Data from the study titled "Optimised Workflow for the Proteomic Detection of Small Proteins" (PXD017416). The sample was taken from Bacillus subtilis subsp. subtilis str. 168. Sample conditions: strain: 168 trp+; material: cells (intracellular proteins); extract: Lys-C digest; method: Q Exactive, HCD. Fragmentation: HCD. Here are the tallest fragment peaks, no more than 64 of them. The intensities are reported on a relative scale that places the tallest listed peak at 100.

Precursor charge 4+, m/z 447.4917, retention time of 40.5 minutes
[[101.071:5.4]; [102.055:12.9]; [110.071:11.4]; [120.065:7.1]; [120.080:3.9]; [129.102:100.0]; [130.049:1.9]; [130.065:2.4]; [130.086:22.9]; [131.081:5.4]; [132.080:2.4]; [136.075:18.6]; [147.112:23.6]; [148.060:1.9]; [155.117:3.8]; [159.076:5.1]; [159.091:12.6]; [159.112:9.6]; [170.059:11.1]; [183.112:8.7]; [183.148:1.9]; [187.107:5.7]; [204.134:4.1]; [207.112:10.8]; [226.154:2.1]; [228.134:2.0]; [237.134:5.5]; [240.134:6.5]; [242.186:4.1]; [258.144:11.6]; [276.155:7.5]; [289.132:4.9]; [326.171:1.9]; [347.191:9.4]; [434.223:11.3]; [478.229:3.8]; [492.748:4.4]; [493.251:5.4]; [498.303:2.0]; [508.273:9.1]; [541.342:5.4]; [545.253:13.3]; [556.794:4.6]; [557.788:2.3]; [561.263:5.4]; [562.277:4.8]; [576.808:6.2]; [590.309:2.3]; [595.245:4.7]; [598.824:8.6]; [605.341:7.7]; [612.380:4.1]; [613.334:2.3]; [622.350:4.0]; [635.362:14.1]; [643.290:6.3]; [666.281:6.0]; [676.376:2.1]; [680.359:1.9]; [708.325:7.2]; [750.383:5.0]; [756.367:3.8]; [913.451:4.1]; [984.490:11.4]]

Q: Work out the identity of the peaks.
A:
- 101.071: Q immonium
- 102.055: E immonium
- 110.071: H immonium
- 129.102: y1-H2O
- 130.086: y1-NH3
- 136.075: Y immonium
- 147.112: y1
- 242.186: b2
- 258.144: y2-H2O
- 276.155: y2
- 347.191: y3
- 434.223: y4
- 478.229: int KAYD
- 498.303: int RILD
- 545.253: y5-NH3
- 562.277: y5
- 590.309: y10-NH3++
- 598.824: y10++
- 613.334: b10++

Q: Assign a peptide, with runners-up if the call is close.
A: LKAYDHRILDQSAEK (confidence 99%)

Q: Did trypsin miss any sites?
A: Missed cleavage count: 2; located after K2 and R7.

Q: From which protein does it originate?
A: Small ribosomal subunit protein uS10 (rpsJ, P21471), residues 10 to 24.

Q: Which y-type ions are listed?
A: y1, y2, y3, y4, y5 and y10.